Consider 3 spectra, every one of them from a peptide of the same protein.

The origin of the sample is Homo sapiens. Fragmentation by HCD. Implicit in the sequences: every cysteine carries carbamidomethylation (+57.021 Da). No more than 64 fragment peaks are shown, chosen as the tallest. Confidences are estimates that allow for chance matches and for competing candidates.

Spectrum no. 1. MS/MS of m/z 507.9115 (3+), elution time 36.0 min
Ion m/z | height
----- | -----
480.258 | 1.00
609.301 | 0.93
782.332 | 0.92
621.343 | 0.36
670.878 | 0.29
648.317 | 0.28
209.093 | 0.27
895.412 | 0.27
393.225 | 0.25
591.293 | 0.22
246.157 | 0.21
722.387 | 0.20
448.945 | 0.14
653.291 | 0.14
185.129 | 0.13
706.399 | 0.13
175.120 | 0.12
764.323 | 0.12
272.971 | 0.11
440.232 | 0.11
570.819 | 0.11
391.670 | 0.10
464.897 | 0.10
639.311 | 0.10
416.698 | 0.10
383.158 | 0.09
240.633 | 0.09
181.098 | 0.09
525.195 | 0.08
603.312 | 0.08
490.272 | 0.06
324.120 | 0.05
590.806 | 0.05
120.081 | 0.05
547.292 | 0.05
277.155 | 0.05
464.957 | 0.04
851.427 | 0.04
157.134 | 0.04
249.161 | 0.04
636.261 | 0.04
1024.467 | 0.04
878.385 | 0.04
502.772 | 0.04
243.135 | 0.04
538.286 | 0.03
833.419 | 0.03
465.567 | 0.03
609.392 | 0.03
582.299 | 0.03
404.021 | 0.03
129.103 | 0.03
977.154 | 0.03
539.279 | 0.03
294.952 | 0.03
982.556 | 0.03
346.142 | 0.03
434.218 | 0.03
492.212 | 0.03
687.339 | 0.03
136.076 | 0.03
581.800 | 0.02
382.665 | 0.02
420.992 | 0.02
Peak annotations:
  175.120 y1 +R
  246.157 y2 +A
  393.225 y3 +F
  480.258 y4 +S
  240.633 y4²⁺
  609.301 y5 +E
  722.387 y6 +I
  851.427 y7 +E
  490.272 y8²⁺ +K
  547.292 y9²⁺ +N
  590.806 y10²⁺ +S
  648.317 y11²⁺ +D
  464.897 y12³⁺ +P
  591.293 y5-H2O
  833.419 y7-H2O
  538.286 y9-H2O²⁺
  581.800 y10-H2O²⁺
  639.311 y11-H2O²⁺
  209.093 b2-H2O
  324.120 b3-H2O
  525.195 b5-H2O
  653.291 b6-H2O
  782.332 b7-H2O
  391.670 b7-H2O²⁺
  895.412 b8-H2O
  1024.467 b9-H2O
  243.135 int. EI
  120.081 Imm-F
  582.299 y10-H2O²⁺ 13C
Potential peptides:
#1 EPDSNKEIESFAR: 0.99

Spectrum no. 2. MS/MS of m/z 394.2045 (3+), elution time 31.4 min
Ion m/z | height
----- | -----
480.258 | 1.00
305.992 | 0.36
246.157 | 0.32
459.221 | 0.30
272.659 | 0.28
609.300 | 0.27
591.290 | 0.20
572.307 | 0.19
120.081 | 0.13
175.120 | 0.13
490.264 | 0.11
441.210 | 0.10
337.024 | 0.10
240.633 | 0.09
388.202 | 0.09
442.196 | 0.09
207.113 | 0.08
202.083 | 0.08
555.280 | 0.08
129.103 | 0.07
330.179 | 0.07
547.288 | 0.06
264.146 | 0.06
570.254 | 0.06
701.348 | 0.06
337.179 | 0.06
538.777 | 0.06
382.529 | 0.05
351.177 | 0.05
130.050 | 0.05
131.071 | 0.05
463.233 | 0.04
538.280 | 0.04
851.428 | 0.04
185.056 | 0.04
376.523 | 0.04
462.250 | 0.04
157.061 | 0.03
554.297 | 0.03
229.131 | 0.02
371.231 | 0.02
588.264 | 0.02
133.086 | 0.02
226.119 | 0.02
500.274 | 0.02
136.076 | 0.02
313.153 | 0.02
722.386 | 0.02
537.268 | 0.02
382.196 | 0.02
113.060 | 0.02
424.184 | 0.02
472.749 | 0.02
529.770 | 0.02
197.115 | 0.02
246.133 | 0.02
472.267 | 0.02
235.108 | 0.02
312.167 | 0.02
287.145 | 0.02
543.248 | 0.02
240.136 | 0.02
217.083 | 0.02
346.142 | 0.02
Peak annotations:
  175.120 y1 +R
  246.157 y2 +A
  197.115 y3²⁺ +F
  480.258 y4 +S
  240.633 y4²⁺
  609.300 y5 +E
  722.386 y6 +I
  851.428 y7 +E
  490.264 y8²⁺ +K
  547.288 y9²⁺ +N
  202.083 b2 +SN
  330.179 b3 +K
  459.221 b4 +E
  572.307 b5 +I
  701.348 b6 +E
  351.177 b6²⁺
  229.131 y2-NH3
  462.250 y4-H2O
  463.233 y4-NH3
  591.290 y5-H2O
  538.280 y9-H2O²⁺
  538.777 y9-NH3²⁺
  185.056 b2-NH3
  312.167 b3-H2O
  313.153 b3-NH3
  441.210 b4-H2O
  442.196 b4-NH3
  554.297 b5-H2O
  555.280 b5-NH3
  388.202 p-H2O³⁺
  207.113 int. SF-CO
  217.083 int. ES
  235.108 int. SF
  371.231 int. KEI
  500.274 int. KEIE
  120.081 Imm-F
Potential peptides:
#1 SNKEIESFAR: 0.99

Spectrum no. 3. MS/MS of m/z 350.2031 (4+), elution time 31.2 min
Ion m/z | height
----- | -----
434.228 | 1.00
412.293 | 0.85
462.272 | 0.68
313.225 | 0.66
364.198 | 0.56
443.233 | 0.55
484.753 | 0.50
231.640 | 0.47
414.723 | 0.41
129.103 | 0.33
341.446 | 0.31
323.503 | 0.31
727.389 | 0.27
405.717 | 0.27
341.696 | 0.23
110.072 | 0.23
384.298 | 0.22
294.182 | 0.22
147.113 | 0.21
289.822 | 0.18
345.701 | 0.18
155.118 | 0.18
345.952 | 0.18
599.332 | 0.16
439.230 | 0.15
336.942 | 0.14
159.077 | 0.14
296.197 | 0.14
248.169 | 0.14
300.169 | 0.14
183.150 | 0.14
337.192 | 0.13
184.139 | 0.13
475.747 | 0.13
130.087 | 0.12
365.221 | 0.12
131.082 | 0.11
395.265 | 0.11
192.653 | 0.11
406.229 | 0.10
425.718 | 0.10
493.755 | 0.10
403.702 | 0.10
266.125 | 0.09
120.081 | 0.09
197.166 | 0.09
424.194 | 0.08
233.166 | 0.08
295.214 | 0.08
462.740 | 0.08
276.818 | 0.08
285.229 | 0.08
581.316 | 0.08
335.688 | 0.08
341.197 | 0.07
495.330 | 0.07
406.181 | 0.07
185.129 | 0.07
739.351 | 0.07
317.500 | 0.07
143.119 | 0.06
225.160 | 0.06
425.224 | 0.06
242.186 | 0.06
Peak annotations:
  147.113 y1 +K
  294.182 y2 +F
  365.221 y3 +A
  462.272 y4 +P
  231.640 y4²⁺
  599.332 y5 +H
  300.169 y5²⁺
  335.688 y6²⁺ +A
  727.389 y7 +G
  364.198 y7²⁺
  414.723 y8²⁺ +T
  276.818 y8³⁺
  443.233 y9²⁺ +G
  493.755 y10²⁺ +T
  242.186 b2 +KI
  313.225 b3 +A
  412.293 b4 +V
  129.103 y1-H2O
  130.087 y1-NH3
  405.717 y8-H2O²⁺
  434.228 y9-H2O²⁺
  484.753 y10-H2O²⁺
  225.160 b2-NH3
  295.214 b3-H2O
  296.197 b3-NH3
  395.265 b4-NH3
  495.330 b5-H2O
  248.169 b5-H2O²⁺
  285.229 a3
  384.298 a4
  345.701 p-H2O⁴⁺
  131.082 int. TG-CO
  159.077 int. TG
  185.129 int. IA
  266.125 int. GAH
  110.072 Imm-H
  120.081 Imm-F
  345.952 p-H2O⁴⁺ 13C
Potential peptides:
#1 KIAVTGTGAHPAFK: 0.99

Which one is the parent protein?
Glutathione peroxidase 7 (GPX7, Q96SL4).

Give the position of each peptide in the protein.
EPDSNKEIESFAR (93-105), SNKEIESFAR (96-105), KIAVTGTGAHPAFK (117-130).

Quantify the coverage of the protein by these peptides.
27 of 187 residues covered (14%).